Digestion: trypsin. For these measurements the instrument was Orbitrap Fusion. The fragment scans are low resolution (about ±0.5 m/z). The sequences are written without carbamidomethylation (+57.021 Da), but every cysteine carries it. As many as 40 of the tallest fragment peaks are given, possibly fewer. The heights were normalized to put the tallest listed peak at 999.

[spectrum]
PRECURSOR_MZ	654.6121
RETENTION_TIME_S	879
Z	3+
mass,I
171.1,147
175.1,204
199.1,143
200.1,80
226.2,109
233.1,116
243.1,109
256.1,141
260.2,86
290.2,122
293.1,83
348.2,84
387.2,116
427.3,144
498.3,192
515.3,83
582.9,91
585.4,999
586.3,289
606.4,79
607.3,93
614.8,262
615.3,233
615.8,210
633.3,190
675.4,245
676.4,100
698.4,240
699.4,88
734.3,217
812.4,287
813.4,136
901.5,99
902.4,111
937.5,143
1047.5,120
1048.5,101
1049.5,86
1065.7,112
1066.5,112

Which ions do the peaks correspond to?
175.1 y1 | 290.2 y2 | 427.3 y3 | 498.3 y4 | 585.4 y5 | 293.1 y5++ | 698.4 y6 | 812.4 y7 | 614.8 y11++ | 199.1 b2 | 256.1 b3 | 387.2 b4 | 734.3 b7 | 171.1 a2 | 586.3 y5 isotope | 699.4 y6 isotope | 813.4 y7 isotope

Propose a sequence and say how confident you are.
TPGMTMDPDGM[+15.9949]NISAHDR
Confidence: highly likely
Other contenders: TPGMTM[+15.9949]DPDGMNISAHDR (less likely)
Too few site-determining ions to place the modification firmly.

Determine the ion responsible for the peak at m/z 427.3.
The peak at m/z 427.3 belongs to y3, i.e. the last 3 residues (HDR), charge 1+.

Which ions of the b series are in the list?
b2, b3, b4 and b7.

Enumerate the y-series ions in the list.
y1, y2, y3, y4, y5, y6, y7 and y11.